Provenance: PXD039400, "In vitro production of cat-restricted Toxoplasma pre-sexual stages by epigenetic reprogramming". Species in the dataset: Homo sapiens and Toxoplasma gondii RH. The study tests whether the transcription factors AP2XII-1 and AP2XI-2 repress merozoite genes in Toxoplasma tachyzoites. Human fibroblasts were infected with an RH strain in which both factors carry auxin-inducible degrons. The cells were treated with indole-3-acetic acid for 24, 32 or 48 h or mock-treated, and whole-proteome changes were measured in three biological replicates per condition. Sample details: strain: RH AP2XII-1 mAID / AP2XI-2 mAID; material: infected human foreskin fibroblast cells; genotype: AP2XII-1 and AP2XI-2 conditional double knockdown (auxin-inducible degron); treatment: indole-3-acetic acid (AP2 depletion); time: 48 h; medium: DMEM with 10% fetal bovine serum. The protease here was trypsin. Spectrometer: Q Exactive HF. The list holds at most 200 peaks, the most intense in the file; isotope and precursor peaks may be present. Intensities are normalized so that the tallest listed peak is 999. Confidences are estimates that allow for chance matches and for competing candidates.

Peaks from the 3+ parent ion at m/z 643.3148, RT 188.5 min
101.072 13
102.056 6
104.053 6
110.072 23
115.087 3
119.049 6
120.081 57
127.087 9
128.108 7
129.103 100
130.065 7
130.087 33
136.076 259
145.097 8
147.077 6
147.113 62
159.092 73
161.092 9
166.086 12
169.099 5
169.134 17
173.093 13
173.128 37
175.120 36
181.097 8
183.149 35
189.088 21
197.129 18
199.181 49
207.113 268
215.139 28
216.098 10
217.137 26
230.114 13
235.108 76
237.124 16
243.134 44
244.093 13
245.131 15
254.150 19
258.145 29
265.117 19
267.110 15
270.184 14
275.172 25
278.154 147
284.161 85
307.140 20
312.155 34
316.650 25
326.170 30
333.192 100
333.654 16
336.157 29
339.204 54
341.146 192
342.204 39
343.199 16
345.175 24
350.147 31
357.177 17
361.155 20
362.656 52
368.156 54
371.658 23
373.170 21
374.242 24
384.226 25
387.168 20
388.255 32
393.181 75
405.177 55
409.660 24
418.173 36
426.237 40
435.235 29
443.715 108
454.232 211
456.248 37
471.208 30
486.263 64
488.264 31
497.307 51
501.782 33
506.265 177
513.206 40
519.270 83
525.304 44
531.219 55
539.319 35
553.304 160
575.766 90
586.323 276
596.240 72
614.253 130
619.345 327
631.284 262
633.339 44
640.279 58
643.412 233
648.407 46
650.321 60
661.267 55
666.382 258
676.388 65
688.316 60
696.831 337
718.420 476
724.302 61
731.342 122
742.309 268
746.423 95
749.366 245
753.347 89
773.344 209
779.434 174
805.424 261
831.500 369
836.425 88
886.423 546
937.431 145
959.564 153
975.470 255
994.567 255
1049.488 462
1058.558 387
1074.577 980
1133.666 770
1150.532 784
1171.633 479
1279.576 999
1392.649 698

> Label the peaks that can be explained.
147.113 (y1); 333.192 (y2); 519.270 (y3); 749.366 (y5); 886.423 (y6); 443.715 (y6++); 1049.488 (y7); 1150.532 (y8); 575.766 (y8++); 1279.576 (y9); 1392.649 (y10); 696.831 (y10++); 235.108 (b2); 336.157 (b3); 129.103 (y1-H2O); 130.087 (y1-NH3); 731.342 (y5-H2O); 631.284 (y9-H2O++); 688.316 (y10-NH3++); 405.177 (b4-H2O); 207.113 (a2); 350.147 (internal HET-H2O); 368.156 (internal HET); 531.219 (internal ETYH); 102.056 (imm. E); 110.072 (imm. H); 136.076 (imm. Y); 159.092 (imm. W)

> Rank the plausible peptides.
AYTSIIETYHETWWK
P(correct): 99%
Likely interfering peptide: IPDQLVILDMK [z=2] - 278.154 (y2); 326.170 (b3); 393.181 (y3); 454.232 (b4); 506.265 (y4); 619.345 (y5); 666.382 (b6); 718.420 (y6); 831.500 (y7); 959.564 (y8); 1171.633 (y10)